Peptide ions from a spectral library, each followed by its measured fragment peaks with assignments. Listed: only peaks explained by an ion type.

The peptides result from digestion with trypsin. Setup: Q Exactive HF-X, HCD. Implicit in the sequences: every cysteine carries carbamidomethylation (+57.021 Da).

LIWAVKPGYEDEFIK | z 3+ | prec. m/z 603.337
120.083:14% [F immonium] 129.104:70% [y(1)-H2O] 130.088:8% [y(1)-NH3] 136.078:25% [Y immonium] 143.120:25% [AV-CO internal] 147.115:16% [y(1)]
155.083:4% [PG internal] 159.094:33% [W immonium] 171.115:10% [AV internal] 199.183:100% [a(2)] 204.137:9% [y(3) 2+] 227.179:22% [b(2)]
228.174:19% [VK internal] 258.128:40% [WA internal] 260.200:5% [y(2)] 357.197:15% [WAV internal] 536.315:7% [y(4)] 549.268:10% [y(9) 2+]
613.318:13% [y(10) 2+] 698.371:11% [y(12) 2+] 791.412:33% [y(13) 2+] 1000.484:5% [y(8)] 1097.530:62% [y(9)] 1225.631:5% [y(10)]
P(correct): 99%

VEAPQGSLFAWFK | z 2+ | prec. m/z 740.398
101.073:11% [Q immonium] 102.057:5% [E immonium] 120.083:15% [F immonium] 129.104:11% [y(1)-H2O] 130.088:6% [y(1)-NH3] 141.104:10% [AP-CO internal]
147.115:16% [y(1)] 159.094:6% [W immonium] 169.100:7% [AP internal] 198.127:8% [PQ-CO internal] 201.126:38% [a(2)] 226.122:33% [PQ internal]
229.122:90% [b(2)] 283.144:6% [PQG internal] 294.185:21% [y(2)] 297.160:3% [APQ internal] 300.160:19% [b(3)] 370.176:4% [PQGS internal]
480.269:12% [y(3)] 533.295:7% [y(4)-H2O] 542.292:4% [y(9) 2+] 551.305:11% [y(4)] 581.812:4% [y(10)-H2O 2+] 582.308:18% [y(10)-NH3 2+]
590.820:100% [y(10) 2+] 626.339:13% [y(11) 2+] 630.336:3% [PQGSLF internal] 698.376:10% [y(5)] 811.461:5% [y(6)] 898.495:5% [y(7)]
955.517:41% [y(8)] 1066.553:10% [y(9)-NH3] 1083.579:15% [y(9)] 1180.631:31% [y(10)] 1251.670:10% [y(11)]
P(correct): 99%

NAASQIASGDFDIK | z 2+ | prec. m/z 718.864
120.083:100% [F immonium] 129.104:28% [y(1)-H2O] 130.088:5% [y(1)-NH3] 147.115:17% [y(1)] 186.090:11% [b(2)] 257.128:6% [b(3)]
260.200:12% [y(2)] 781.385:5% [y(7)] 852.422:8% [y(8)] 965.509:5% [y(9)]
P(correct): 99%

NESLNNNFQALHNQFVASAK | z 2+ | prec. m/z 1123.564
120.083:22% [F immonium] 129.104:19% [y(1)-H2O] 147.115:20% [y(1)] 201.127:12% [y(2)-NH3] 216.102:14% [a(2)] 218.153:26% [y(2)]
244.096:56% [b(2)] 305.186:65% [y(3)] 313.118:36% [b(3)-H2O] 331.130:28% [b(3)] 376.224:93% [y(4)] 426.204:26% [b(4)-H2O]
475.296:37% [y(5)] 558.262:13% [b(5)] 622.365:27% [y(6)] 672.312:11% [b(6)] 750.429:20% [y(7)] 769.319:15% [b(7)-NH3]
786.355:12% [b(7)] 864.470:43% [y(8)] 901.964:24% [y(16) 2+] 916.399:11% [b(8)-NH3] 927.453:10% [b(16)-NH3 2+] 933.422:15% [b(8)]
958.511:21% [y(17) 2+] 993.518:10% [y(18)-NH3 2+] 1001.532:68% [y(9)] 1002.529:73% [y(9) 13C] 1114.621:46% [y(10)] 1115.058:100% [p-NH3 2+]
1185.652:46% [y(11)] 1296.693:10% [y(12)-NH3] 1313.702:27% [y(12)] 1382.678:11% [b(12)] 1460.766:22% [y(13)] 1688.860:11% [y(15)]
1802.908:10% [y(16)]
P(correct): 99%